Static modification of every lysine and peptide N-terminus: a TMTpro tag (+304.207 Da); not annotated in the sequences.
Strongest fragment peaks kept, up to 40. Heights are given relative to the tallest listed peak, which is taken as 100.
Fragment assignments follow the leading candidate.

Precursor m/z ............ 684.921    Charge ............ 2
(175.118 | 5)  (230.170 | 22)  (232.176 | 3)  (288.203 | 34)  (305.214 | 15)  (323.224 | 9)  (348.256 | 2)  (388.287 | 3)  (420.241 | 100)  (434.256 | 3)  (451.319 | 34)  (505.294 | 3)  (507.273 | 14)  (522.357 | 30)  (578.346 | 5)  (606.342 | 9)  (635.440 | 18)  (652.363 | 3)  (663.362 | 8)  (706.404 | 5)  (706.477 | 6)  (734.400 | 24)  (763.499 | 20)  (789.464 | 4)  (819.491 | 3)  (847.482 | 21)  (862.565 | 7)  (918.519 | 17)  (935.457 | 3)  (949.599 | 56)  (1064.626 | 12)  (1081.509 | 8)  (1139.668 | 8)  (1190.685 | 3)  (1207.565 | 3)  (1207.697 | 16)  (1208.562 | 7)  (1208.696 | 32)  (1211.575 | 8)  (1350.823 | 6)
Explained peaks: [(451.319, "y1"), (522.357, "y2"), (635.440, "y3"), (763.499, "y4"), (862.565, "y5"), (949.599, "y6"), (420.241, "b1"), (507.273, "b2"), (606.342, "b3"), (734.400, "b4"), (847.482, "b5"), (918.519, "b6"), (578.346, "a3"), (706.404, "a4"), (819.491, "a5"), (305.214, "tag ion")]
Leading candidate: DSVQLAK
Certainty: 45%
Alternatives: DSVQALK 30%
Two adjacent residues could be the other way round.
Observed mass: 1367.827 Da

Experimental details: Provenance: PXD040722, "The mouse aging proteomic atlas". Species sampled: Mus musculus. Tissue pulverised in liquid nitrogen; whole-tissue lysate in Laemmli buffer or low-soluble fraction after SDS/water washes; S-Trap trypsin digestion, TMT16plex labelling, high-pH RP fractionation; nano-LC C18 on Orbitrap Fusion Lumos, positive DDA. Recorded for this sample: strain: C57BL/6J; genotype: wild type; mixed in run: ages 6, 15, 24 and 30 months. Digested with trypsin. Instrument of acquisition: Orbitrap Fusion Lumos.